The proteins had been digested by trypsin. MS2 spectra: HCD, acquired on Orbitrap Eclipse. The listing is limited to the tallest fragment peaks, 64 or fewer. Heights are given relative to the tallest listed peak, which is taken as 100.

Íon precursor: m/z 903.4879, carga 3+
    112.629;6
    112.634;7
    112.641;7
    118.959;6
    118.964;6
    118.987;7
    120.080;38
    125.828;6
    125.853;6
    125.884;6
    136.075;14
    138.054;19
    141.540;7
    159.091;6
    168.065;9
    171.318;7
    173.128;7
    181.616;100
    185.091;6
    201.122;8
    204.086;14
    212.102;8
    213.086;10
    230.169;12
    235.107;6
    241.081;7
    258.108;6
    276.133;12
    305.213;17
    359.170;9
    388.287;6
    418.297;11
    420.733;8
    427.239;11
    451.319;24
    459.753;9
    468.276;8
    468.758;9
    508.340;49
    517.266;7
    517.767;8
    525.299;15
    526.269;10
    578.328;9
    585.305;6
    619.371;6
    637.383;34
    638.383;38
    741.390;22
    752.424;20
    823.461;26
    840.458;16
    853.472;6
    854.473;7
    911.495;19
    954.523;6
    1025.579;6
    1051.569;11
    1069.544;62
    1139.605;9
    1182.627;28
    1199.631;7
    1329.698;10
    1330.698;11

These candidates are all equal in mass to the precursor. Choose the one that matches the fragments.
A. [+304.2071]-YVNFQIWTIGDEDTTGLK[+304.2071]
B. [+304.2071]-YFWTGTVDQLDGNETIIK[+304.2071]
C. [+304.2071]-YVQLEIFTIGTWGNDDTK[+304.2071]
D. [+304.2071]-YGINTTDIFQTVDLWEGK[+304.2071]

D, namely [+304.2071]-YGINTTDIFQTVDLWEGK[+304.2071]. Matched fragment ions of the b and y series: 3 for A, 3 for B, 2 for C and 14 for D.

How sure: 99%
Labelled peaks:
mz,ion
120.080,imm. F
136.075,imm. Y
159.091,imm. W
173.128,int. TV-CO
201.122,int. TV
276.133,int. FQ
305.213,whole tag
451.319,y1
468.276,b1
508.340,y2
525.299,b2
619.371,y3-H2O
637.383,y3
638.383,b3
752.424,b4
823.461,y4
853.472,b5
954.523,b6
1051.569,y6
1069.544,b7
1182.627,b8
1329.698,b9
1330.698,b9 M+1